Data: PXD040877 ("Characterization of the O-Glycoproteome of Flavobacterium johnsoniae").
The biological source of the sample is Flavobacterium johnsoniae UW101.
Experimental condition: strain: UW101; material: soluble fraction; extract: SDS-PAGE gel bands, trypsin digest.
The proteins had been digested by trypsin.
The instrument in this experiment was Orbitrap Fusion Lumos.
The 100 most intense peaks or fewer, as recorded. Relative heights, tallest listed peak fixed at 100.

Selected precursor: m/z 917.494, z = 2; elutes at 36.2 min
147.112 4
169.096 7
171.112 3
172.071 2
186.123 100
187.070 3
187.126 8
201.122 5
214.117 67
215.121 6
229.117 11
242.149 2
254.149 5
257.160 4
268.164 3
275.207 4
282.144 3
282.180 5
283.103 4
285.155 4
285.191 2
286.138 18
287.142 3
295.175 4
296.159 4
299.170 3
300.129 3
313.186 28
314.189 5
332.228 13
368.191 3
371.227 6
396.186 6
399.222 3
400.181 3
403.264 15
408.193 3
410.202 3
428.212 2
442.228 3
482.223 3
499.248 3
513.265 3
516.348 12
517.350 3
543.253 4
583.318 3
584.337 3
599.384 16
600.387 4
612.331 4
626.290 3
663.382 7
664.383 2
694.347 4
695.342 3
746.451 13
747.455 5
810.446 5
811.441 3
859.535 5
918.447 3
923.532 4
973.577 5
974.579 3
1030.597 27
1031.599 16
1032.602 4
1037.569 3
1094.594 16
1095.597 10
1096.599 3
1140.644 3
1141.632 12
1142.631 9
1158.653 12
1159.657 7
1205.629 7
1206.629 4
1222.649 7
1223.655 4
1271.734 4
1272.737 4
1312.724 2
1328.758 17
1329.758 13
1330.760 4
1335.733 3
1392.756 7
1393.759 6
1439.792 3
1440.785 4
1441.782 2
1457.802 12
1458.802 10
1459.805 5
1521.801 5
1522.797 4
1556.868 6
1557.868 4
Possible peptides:
1. NVVEGLQGNLFM(+15.99)LAGKK (99%)
Monoisotopic mass: 1832.9819 Da
Share of listed intensity explained: 85%
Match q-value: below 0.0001
From protein: branched-chain-amino-acid transaminase (Fjoh_0141, A5FNP0)
Position in protein: 176-192
Taxon: Flavobacterium johnsoniae
Observed mass: 1832.973 Da
Ions assigned:
* 147.112 = y1
* 171.112 = int. GL
* 172.071 = int. GN
* 186.123 = a2
* 187.070 = int. EG
* 187.126 = a2 isotope
* 201.122 = int. VE-28
* 214.117 = b2
* 215.121 = b2 isotope
* 229.117 = int. VE
* 242.149 = int. LQ
* 257.160 = int. AGK
* 275.207 = y2
* 285.155 = int. GNL
* 285.191 = a3
* 286.138 = int. VEG
* 287.142 = int. VEG isotope
* 295.175 = b3-18
* 296.159 = b3-17
* 299.170 = int. GLQ
* 300.129 = int. QGN
* 313.186 = b3
* 314.189 = b3 isotope
* 332.228 = y3
* 399.222 = int. VEGL
* 403.264 = y4
* 408.193 = int. LFM(+15.99)
* 428.212 = int. EGLQ
* 442.228 = b4
* 482.223 = b5-17
* 499.248 = b5
* 516.348 = y5
* 517.350 = y5 isotope
* 584.337 = a6
* 599.384 = y6-64
* 600.387 = y6-64 isotope
* 612.331 = b6
* 663.382 = y6
* 664.383 = y6 isotope
* 746.451 = y7-64
* 747.455 = y7-64 isotope
* 810.446 = y7
* 859.535 = y8-64
* 923.532 = y8
* 973.577 = y9-64
* 974.579 = y9-64 isotope
* 1030.597 = y10-64
* 1031.599 = y10-64 isotope
* 1032.602 = y10-64 2nd isotope
* 1037.569 = y9
* 1094.594 = y10
* 1095.597 = y10 isotope
* 1096.599 = y10 2nd isotope
* 1158.653 = y11-64
* 1159.657 = y11-64 isotope
* 1205.629 = y11-17
* 1206.629 = y11-17 isotope
* 1222.649 = y11
* 1223.655 = y11 isotope
* 1271.734 = y12-64
* 1272.737 = y12-64 isotope
* 1328.758 = y13-64
* 1329.758 = y13-64 isotope
* 1330.760 = y13-64 2nd isotope
* 1335.733 = y12
* 1392.756 = y13
* 1393.759 = y13 isotope
* 1457.802 = y14-64
* 1458.802 = y14-64 isotope
* 1459.805 = y14-64 2nd isotope
* 1521.801 = y14
* 1522.797 = y14 isotope
* 1556.868 = y15-64
* 1557.868 = y15-64 isotope